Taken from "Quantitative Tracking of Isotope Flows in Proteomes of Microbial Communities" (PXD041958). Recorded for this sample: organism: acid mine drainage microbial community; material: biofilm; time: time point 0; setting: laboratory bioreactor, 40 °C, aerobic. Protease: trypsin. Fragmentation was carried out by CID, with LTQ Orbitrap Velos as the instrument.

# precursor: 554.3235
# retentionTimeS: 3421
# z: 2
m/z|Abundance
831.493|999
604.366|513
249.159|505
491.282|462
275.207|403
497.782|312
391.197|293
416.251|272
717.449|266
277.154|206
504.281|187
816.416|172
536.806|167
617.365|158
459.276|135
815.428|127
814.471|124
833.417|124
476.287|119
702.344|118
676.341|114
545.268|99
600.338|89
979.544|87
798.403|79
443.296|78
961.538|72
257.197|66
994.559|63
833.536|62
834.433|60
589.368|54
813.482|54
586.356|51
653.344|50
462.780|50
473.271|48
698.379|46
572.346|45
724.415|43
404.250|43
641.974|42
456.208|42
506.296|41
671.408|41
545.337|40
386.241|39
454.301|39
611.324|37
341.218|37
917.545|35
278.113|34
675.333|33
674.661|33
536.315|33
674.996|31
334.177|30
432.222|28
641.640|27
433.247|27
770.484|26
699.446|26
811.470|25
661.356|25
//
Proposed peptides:
- LYNLLSEKK [99%]
Calculated mass: 1106.6336 Da | Precursor error: -1.0 ppm | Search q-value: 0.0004
Fragment ions: 249.159 -> a2, 257.197 -> y2-H2O, 275.207 -> y2, 277.154 -> b2, 278.113 -> int YN, 341.218 -> int NLL, 386.241 -> y3-H2O, 391.197 -> b3, 404.250 -> y3, 416.251 -> y7++, 473.271 -> y4-H2O, 476.287 -> a4, 491.282 -> y4, 497.782 -> y8++, 504.281 -> b4, 586.356 -> y5-H2O, 589.368 -> a5, 600.338 -> b5-NH3, 604.366 -> y5, 617.365 -> b5, 699.446 -> y6-H2O, 717.449 -> y6, 813.482 -> y7-H2O, 814.471 -> y7-NH3, 815.428 -> b7-H2O, 816.416 -> b7-NH3, 831.493 -> y7, 961.538 -> b8, 994.559 -> y8